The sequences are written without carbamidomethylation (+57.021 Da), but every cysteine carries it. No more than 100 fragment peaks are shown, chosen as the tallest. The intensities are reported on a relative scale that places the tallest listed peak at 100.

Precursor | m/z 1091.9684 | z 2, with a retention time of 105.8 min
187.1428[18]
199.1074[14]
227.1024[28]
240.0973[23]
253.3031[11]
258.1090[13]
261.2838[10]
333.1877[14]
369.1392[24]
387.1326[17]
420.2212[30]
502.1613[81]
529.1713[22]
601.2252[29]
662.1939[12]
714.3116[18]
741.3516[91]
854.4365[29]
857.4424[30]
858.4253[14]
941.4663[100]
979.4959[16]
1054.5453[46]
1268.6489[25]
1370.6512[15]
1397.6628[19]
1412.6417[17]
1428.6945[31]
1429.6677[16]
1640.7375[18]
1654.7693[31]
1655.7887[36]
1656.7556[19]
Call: [-17.0265]-QQECPECDVLSLGTYSASR
ID confidence: confident, 99%
Formula: C89H139N25O35S2 | Monoisotopic mass: 2181.9307 Da | Matched intensity: 69% | Bond coverage: 10 of 18 | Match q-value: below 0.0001 | Protein's organism: Homo sapiens | Residues the ladder does not order: Q1-Q2, P5-C7, D8-V9, G13-Y15, A17-R19
Identified fragments:
199.1074: int PE-CO
227.1024: int PE
240.0973: b2
258.1090: int QE
333.1877: y3
369.1392: b3
387.1326: int ECP
420.2212: y4
502.1613: int PECD
529.1713: b4
601.2252: int PECDV
714.3116: int PECDVL
741.3516: y7
854.4365: y8
941.4663: y9
1054.5453: y10
1268.6489: y12
1654.7693: y15

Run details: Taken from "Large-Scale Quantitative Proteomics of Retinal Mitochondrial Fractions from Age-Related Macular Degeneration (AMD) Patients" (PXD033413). Derived from Homo sapiens. Experimental condition: material: retinal pigment epithelium, organelle-enriched fraction; clinical group: early AMD (Minnesota Grading System stage 2). The enzyme used for digestion was trypsin. Mass spectrometer used: Orbitrap Fusion Lumos.